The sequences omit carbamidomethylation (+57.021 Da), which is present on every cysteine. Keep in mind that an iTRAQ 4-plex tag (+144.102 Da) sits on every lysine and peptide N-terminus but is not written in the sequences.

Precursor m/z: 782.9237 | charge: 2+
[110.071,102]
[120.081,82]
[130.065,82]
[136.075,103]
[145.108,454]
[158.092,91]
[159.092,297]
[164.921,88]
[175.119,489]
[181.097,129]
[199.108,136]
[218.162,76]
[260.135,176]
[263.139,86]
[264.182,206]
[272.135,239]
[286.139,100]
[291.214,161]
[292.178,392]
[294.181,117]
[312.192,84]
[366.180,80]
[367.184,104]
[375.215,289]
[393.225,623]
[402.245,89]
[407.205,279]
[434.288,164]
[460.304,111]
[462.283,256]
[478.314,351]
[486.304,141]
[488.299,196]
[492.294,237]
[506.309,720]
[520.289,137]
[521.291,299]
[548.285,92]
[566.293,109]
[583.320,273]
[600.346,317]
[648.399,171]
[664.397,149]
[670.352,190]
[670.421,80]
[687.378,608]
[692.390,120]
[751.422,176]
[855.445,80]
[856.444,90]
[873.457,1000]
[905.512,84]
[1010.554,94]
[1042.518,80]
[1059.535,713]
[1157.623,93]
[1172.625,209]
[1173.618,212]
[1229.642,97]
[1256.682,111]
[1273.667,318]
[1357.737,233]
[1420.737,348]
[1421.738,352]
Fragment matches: {"120.08": "imm F", "145.11": "intact tag", "158.09": "y1-17", "159.09": "imm W", "175.12": "y1", "181.10": "PT-18 internal", "199.11": "PT internal", "264.18": "a1", "272.14": "y2-17", "286.14": "SPT internal", "292.18": "b1", "294.18": "PTI-18 internal", "312.19": "PTI internal", "375.22": "b2-18", "393.23": "b2", "402.25": "y3", "478.31": "a3", "488.30": "b3-18", "506.31": "b3", "583.32": "y5-17", "600.35": "y5", "664.40": "a4", "670.35": "y6-17", "687.38": "y6", "692.39": "b4", "855.45": "y7-18", "873.46": "y7", "1042.52": "y8-17", "1059.54": "y8", "1172.63": "y9", "1173.62": "y9 13C", "1273.67": "y10"}
Candidate: FTLWWSPTINR (prob. 0.99)
Elemental formula: C73[13C]3H109N18[15N]O17; Monoisotopic mass: 1563.8320 Da; Bond coverage: 8 of 10; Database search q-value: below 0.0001; Precursor neutral mass: 1563.833 Da

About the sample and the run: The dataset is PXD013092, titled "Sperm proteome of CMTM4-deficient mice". The sample material stems from Mus musculus. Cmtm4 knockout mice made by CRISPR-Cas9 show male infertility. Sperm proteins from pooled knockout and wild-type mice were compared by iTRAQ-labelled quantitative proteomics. Conditions of this sample: material: sperm; itraq mix: Cmtm4 knockout and wild type. For digestion, trypsin was used. Spectra from Q Exactive.